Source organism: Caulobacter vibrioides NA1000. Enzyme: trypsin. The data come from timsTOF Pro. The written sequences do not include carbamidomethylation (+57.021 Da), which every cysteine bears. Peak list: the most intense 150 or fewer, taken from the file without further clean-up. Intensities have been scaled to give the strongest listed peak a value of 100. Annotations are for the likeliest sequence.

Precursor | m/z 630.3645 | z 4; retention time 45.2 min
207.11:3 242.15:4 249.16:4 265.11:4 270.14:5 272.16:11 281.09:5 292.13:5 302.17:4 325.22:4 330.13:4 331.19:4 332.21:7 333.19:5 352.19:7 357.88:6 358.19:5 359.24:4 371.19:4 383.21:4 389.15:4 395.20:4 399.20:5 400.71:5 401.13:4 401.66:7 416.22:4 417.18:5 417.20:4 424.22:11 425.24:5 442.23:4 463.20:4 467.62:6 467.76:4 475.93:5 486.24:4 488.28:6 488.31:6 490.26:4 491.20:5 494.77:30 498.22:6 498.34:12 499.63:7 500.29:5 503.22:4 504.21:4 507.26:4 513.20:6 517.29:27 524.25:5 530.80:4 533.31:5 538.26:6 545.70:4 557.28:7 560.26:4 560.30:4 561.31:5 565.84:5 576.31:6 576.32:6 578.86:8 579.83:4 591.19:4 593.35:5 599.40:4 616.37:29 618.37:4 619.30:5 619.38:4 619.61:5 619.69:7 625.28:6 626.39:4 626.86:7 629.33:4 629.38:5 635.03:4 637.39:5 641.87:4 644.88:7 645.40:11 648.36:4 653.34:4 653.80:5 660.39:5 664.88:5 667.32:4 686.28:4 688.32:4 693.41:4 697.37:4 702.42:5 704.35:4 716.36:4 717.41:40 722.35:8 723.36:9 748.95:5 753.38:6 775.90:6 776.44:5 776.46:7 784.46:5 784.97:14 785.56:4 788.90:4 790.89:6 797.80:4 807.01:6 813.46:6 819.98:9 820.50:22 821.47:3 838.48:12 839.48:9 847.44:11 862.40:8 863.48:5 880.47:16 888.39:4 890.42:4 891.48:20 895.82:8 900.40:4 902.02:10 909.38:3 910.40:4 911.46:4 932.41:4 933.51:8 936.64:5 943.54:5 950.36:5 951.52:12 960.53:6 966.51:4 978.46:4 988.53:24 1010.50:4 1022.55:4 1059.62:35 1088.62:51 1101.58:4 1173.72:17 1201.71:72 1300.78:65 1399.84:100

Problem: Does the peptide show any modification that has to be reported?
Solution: No, none to report.

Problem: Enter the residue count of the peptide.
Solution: 23 residues.

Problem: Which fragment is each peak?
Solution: 517.29 [y5], 616.37 [y6 +V], 717.41 [y7 +T], 880.47 [y8 +Y], 951.52 [y9 +A], 1022.55 [y10 +A], 560.30 [y11 2+ +P], 626.39 [b5], 838.48 [b7 +PD], 1088.62 [b9 +LH], 1201.71 [b10 +I], 1300.78 [b11 +V], 1399.84 [b12 +V], 748.95 [b13 2+ +P], 499.63 [b13 3+], 784.46 [b14 2+ +A], 819.98 [b15 2+ +A], 635.03 [b17 3+ +YT], 933.51 [y9-H2O], 467.76 [y9-NH3 2+], 1101.58 [y11-H2O], 821.47 [b7-NH3], 943.54 [b17-NH3 2+], 371.19 [internal VAEA], 383.21 [internal ERP], 839.48 [b7 iso1]

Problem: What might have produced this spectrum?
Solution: LKVERPDLHIVVPAAYTVAEAVK, probability 0.99